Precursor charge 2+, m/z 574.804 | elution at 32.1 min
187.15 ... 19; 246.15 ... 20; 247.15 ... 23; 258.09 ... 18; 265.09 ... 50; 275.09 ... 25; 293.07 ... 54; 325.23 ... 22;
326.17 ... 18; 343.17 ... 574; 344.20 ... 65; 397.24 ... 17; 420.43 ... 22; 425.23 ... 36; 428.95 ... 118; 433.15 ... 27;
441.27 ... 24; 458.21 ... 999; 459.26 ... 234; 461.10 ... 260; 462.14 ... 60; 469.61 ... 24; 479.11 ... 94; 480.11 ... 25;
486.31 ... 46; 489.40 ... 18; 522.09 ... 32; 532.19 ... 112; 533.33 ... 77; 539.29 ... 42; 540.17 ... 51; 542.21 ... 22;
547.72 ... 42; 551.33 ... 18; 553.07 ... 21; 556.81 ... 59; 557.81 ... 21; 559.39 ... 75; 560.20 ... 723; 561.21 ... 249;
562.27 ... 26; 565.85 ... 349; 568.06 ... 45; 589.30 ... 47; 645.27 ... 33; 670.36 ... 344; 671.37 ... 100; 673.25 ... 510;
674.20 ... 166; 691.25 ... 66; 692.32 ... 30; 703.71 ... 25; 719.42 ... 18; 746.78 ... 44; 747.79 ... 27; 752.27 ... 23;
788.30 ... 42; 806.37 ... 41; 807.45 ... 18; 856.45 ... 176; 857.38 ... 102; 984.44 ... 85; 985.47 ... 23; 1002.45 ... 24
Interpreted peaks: y2 +VK at 246.15; y3 +P at 343.17; y4 +D at 458.21; y6 +VI at 670.36; y7 +W at 856.45; y7++ at 428.95; b2 +EY at 293.07; b3 +W at 479.11; b5 +VI at 691.25; b6 +D at 806.37; y3-H2O at 325.23; y4-NH3 at 441.27; b2-H2O at 275.09; b3-H2O at 461.10; b4-H2O at 560.20; b5-H2O at 673.25; b6-H2O at 788.30; b8-H2O at 984.44; a2 at 265.09; precursor-H2O++ at 565.85; y4 13C at 459.26; b3 13C at 480.11; b4-H2O 13C at 561.21; y6 13C at 671.37; b5-H2O 13C at 674.20; b5 13C at 692.32; b6 13C at 807.45; y7 13C at 857.38; b8-H2O 13C at 985.47
Call: EYWVIDPVK [very strong]
Modifications: none
Calculated monoisotopic mass: 1147.5914 Da
Backbone bonds with an ion: 5 of 8
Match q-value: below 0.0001
Order taken from the database: E1-Y2, V4-I5, V8-K9

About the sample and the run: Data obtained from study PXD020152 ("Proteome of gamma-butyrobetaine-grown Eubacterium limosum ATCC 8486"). The sample material stems from Eubacterium limosum. The sample: strain: ATCC 8486; genome: CP019962.1; material: cells; treatment: gamma-butyrobetaine as growth substrate; dose: 50 mM; medium: defined anaerobic low salt medium. The enzyme used for digestion was trypsin. The instrument in this experiment was Orbitrap Fusion. Fragments were measured at unit resolution, so match them within 0.5 m/z.